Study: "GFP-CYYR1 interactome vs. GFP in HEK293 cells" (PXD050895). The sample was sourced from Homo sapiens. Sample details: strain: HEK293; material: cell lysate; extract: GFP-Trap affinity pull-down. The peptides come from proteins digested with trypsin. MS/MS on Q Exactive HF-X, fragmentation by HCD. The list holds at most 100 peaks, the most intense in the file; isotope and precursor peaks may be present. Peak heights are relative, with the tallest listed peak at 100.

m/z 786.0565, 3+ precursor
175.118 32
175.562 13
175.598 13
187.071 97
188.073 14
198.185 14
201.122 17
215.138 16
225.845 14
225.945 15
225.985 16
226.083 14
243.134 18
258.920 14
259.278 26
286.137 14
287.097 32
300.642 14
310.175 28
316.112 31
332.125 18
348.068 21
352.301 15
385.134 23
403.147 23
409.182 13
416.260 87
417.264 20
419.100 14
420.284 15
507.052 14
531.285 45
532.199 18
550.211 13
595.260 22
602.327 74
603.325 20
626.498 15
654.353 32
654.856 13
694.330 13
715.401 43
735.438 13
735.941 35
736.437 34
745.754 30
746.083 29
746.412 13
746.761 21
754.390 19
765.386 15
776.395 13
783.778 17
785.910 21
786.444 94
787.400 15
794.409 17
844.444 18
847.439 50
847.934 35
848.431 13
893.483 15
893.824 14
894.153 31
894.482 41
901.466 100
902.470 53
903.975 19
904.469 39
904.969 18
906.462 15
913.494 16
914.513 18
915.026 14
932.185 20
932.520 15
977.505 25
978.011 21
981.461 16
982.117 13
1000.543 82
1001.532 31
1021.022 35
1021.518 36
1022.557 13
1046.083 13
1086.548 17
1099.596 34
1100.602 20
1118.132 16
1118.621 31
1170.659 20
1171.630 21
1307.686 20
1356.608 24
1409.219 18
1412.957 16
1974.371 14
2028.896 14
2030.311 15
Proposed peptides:
1. DAESFLWAEHAVVGEIADGLAR: 0.99
Chemical formula: C105H158N28O34
Monoisotopic mass: 2355.1495 Da
Intensity explained: 52%
Bonds covered: 17 of 21
Fragment assignments:
901.47: y9
187.07: b2
416.26: y4
1000.54: y10
602.33: y6
902.47: y9 M+1
847.44: y16++
531.29: y5
715.40: y7
904.47: y17++ M+1
1021.52: y19++ M+1
847.93: y16++ M+1
1021.02: y19++
1099.60: y11
654.35: y13++
175.12: y1
316.11: b3
977.51: y18++
1356.61: b12
403.15: b4
385.13: b4-H2O
978.01: y18++ M+1
1100.60: y11 M+1
1307.69: y13
1170.66: y12
417.26: y4 M+1
903.98: y17++
754.39: y15++
904.97: y17++ M+2
532.20: b5-H2O
844.44: y8
243.13: int. EI
215.14: int. EI-CO
286.14: int. VGE
188.07: b2 M+1
848.43: y16++ M+2
654.86: y13++ M+1
550.21: b5
409.18: int. AEHA